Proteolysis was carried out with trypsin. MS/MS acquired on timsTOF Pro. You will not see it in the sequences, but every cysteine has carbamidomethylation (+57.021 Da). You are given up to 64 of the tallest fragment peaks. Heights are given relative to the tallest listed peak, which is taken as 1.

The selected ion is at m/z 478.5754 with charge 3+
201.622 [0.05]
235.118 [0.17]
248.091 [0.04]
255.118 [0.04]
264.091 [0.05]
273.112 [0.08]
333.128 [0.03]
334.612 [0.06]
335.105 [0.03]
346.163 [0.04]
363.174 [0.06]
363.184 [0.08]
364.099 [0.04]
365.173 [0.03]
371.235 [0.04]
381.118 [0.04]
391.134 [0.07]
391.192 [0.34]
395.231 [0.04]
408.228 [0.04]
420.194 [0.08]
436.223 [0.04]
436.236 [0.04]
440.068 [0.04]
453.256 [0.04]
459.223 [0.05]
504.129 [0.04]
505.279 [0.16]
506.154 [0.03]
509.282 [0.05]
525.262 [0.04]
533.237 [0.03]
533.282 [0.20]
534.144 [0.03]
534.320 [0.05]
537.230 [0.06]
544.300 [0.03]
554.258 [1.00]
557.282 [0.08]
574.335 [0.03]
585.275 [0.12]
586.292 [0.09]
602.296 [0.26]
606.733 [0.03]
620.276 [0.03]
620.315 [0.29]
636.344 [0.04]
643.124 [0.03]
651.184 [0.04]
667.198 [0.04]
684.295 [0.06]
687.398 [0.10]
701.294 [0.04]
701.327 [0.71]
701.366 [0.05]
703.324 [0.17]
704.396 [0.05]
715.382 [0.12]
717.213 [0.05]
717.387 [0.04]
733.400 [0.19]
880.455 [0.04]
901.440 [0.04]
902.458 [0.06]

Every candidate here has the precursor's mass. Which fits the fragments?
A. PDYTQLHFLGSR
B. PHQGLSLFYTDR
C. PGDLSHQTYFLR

The peptide is PHQGLSLFYTDR (B). Matches among the b and y ions: 0 for A, 11 for B and 0 for C.

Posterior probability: 99%
Fragment matches: y3 at 391.192; y4 at 554.258; y5 at 701.327; y7 at 901.440; b2 at 235.118; b3 at 363.174; b4 at 420.194; b5 at 533.282; b6 at 620.315; b7 at 733.400; b8 at 880.455; y4-NH3 at 537.230; y5-NH3 at 684.295; b6-H2O at 602.296; b7-H2O at 715.382